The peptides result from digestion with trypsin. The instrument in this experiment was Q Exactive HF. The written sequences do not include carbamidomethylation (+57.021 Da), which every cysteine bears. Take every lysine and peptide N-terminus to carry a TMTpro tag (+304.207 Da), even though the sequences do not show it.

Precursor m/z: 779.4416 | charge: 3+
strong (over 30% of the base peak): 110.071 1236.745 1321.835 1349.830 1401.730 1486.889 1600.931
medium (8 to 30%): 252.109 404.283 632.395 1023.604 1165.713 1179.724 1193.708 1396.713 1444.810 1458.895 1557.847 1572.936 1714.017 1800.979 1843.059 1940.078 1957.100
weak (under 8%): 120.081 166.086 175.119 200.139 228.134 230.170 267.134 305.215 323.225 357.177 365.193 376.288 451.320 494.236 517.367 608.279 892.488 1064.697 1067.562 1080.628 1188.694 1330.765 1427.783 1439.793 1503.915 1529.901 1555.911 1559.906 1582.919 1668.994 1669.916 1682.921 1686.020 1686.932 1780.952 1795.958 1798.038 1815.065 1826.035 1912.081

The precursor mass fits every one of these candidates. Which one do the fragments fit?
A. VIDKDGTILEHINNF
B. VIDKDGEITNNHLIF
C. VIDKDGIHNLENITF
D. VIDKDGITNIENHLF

Best fit: C
Matched fragment ions of the b and y series: 7 for A, 7 for B, 14 for C and 8 for D.

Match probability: 99%
Assignments: 110.071 [immonium H], 120.081 [immonium F], 166.086 [y1+], 200.139 [int(NL-CO)], 228.134 [int(NL)], 252.109 [int(HN)], 267.134 [y2+], 305.215 [whole tag], 357.177 [int(NLE)], 365.193 [int(IHN)], 376.288 [a1+], 404.283 [b1+], 494.236 [int(HNLE)], 517.367 [b2+], 632.395 [b3+], 1064.697 [b4+], 1179.724 [b5+], 1236.745 [b6+], 1321.835 [a7+], 1349.830 [b7+], 1458.895 [a8+], 1486.889 [b8+], 1572.936 [a9+], 1582.919 [b9-H2O+], 1600.931 [b9+], 1686.020 [a10+], 1714.017 [b10+], 1815.065 [a11+], 1826.035 [b11-NH3+], 1843.059 [b11+], 1940.078 [b12-NH3+], 1957.100 [b12+]